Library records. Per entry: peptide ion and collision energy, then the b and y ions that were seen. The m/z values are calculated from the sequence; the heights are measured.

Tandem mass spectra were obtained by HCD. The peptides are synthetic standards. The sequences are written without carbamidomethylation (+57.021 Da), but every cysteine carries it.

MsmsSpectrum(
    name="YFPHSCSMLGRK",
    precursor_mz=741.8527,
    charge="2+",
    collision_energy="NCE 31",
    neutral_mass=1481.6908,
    peak_mz=np.array([1172.566, 1075.514, 938.455, 851.423, 691.392, 668.800, 660.321, 604.360, 586.787, 545.251, 538.260, 473.319, 360.235, 311.139, 147.113]),
    intensity=np.array([0.19, 0.08, 0.29, 0.07, 0.04, 0.02, 0.06, 0.01, 1.00, 0.02, 0.25, 0.02, 0.02, 0.05, 0.03]),
    annotation=["y10", "y9", "y8", "y7", "y6", "b11++", "y11++", "y5", "y10++", "b4", "y9++", "y4", "y3", "b2", "y1"]
)

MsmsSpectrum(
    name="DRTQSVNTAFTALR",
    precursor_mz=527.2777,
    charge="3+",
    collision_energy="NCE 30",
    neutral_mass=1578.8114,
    peak_mz=np.array([973.470, 902.433, 893.484, 801.385, 779.441, 687.342, 678.393, 654.849, 607.356, 588.274, 501.242, 487.239, 460.288, 451.720, 373.183, 359.240, 304.182, 294.640, 288.203, 272.135, 251.124, 175.119]),
    intensity=np.array([0.08, 0.06, 0.21, 0.20, 0.14, 0.34, 0.27, 0.02, 1.00, 0.32, 0.11, 0.03, 0.42, 0.15, 0.02, 0.20, 0.04, 0.04, 0.05, 0.02, 0.02, 0.20]),
    annotation=["b9", "b8", "y8", "b7", "y7", "b6", "y6", "y12++", "y5", "b5", "b4", "b9++", "y4", "b8++", "b3", "y3", "y5++", "b5++", "y2", "b2", "b4++", "y1"]
)

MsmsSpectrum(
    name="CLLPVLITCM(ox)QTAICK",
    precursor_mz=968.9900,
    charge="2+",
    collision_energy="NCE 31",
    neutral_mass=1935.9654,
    peak_mz=np.array([1550.774, 1354.653, 1241.569, 1128.485, 1027.437, 867.406, 832.433, 775.891, 696.411, 592.312, 583.327, 491.265, 420.228, 387.206, 307.143, 274.122, 147.113]),
    intensity=np.array([0.46, 0.20, 0.27, 0.37, 0.15, 0.03, 0.04, 0.22, 0.12, 0.05, 0.16, 0.05, 0.05, 0.65, 0.19, 1.00, 0.03]),
    annotation=["y13", "y11", "y10", "y9", "y8", "y7", "y14++", "y13++", "b6", "y5", "b5", "y4", "y3", "b3", "y2", "b2", "y1"]
)

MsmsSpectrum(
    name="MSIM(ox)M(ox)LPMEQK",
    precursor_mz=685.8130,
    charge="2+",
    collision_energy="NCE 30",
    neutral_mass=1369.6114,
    peak_mz=np.array([1239.578, 1152.546, 1039.462, 892.427, 745.391, 739.319, 632.307, 626.235, 620.293, 576.777, 535.254, 520.235, 479.199, 332.164, 275.171, 219.080, 147.113]),
    intensity=np.array([0.03, 0.05, 0.29, 0.29, 0.24, 0.07, 1.00, 0.05, 0.08, 0.16, 0.06, 0.25, 0.08, 0.10, 0.16, 0.15, 0.14]),
    annotation=["y10", "y9", "y8", "y7", "y6", "b6", "y5", "b5", "y10++", "y9++", "y4", "y8++", "b4", "b3", "y2", "b2", "y1"]
)

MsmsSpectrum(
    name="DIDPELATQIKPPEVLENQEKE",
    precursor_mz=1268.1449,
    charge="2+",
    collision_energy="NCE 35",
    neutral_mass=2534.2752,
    peak_mz=np.array([1439.738, 1311.643, 1214.590, 1154.089, 1117.537, 1096.576, 1096.552, 988.495, 983.468, 889.426, 855.409, 776.342, 754.362, 683.325, 647.299, 570.241, 533.257, 441.198, 405.198, 344.145, 276.155, 229.118]),
    intensity=np.array([0.15, 1.00, 0.15, 0.05, 0.05, 0.46, 0.46, 0.15, 0.13, 0.23, 0.16, 0.15, 0.48, 0.33, 0.28, 0.36, 0.07, 0.09, 0.13, 0.26, 0.31, 0.15]),
    annotation=["y12", "y11", "y10", "y20++", "y9", "y19++", "b10", "y8", "b9", "y7", "b8", "y6", "b7", "b6", "y5", "b5", "y4", "b4", "y3", "b3", "y2", "b2"]
)

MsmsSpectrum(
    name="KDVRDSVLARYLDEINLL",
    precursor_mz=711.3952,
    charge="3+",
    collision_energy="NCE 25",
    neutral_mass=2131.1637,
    peak_mz=np.array([1002.542, 1001.042, 945.028, 944.500, 887.478, 830.936, 766.415, 708.902, 359.229, 343.198, 245.186, 132.102]),
    intensity=np.array([0.06, 0.29, 0.62, 1.00, 0.59, 0.08, 0.05, 0.04, 0.03, 0.06, 0.25, 0.24]),
    annotation=["y17++", "b17++", "y16++", "b16++", "b15++", "b14++", "b13++", "b12++", "y3", "b3", "y2", "y1"]
)

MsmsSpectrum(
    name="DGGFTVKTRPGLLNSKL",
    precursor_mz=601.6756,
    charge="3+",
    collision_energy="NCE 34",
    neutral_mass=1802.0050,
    peak_mz=np.array([1226.758, 1098.663, 962.505, 844.496, 841.514, 836.462, 815.986, 787.475, 772.415, 728.899, 713.941, 671.878, 663.417, 615.336, 613.883, 574.356, 558.793, 549.835, 499.311, 481.756, 478.193, 461.272, 377.146, 347.229, 260.197, 230.077, 173.056, 132.102]),
    intensity=np.array([0.04, 0.07, 0.09, 0.05, 0.15, 0.22, 0.07, 0.10, 0.36, 0.69, 0.53, 0.32, 0.43, 0.22, 0.49, 0.04, 0.04, 0.18, 0.03, 0.09, 0.30, 0.08, 0.25, 0.11, 0.32, 1.00, 0.49, 0.66]),
    annotation=["y11", "y10", "b9", "y16++", "y8", "b16++", "y15++", "y14++", "b15++", "b14++", "y13++", "b13++", "y12++", "b12++", "y11++", "y5", "b11++", "y10++", "y9++", "b9++", "b5", "y4", "b4", "y3", "y2", "b3", "b2", "y1"]
)

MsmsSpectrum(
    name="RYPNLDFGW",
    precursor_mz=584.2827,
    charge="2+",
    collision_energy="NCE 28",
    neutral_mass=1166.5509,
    peak_mz=np.array([963.468, 906.447, 848.394, 759.378, 644.352, 637.298, 531.267, 524.214, 482.238, 453.727, 417.224, 409.187, 380.193, 322.679, 320.172, 266.137, 262.119, 205.097]),
    intensity=np.array([0.92, 0.72, 0.06, 1.00, 0.19, 0.01, 0.12, 0.02, 0.05, 0.01, 0.01, 0.14, 0.05, 0.02, 0.13, 0.01, 0.86, 0.68]),
    annotation=["b8", "b7", "y7", "b6", "b5", "y5", "b4", "y4", "b8++", "b7++", "b3", "y3", "b6++", "b5++", "b2", "b4++", "y2", "y1"]
)

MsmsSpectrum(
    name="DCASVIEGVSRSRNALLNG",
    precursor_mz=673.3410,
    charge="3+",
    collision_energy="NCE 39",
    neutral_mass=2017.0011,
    peak_mz=np.array([1087.597, 871.979, 858.428, 844.464, 836.460, 792.944, 743.410, 686.868, 622.347, 593.836, 544.302, 434.134, 347.102, 303.166, 276.065, 190.082]),
    intensity=np.array([0.05, 0.90, 0.05, 0.15, 1.00, 0.36, 0.51, 0.21, 0.45, 0.06, 0.05, 0.05, 0.16, 0.06, 0.68, 0.18]),
    annotation=["y10", "y17++", "b16++", "y8", "y16++", "y15++", "y14++", "y13++", "y12++", "y11++", "y10++", "b4", "b3", "y3", "b2", "y2"]
)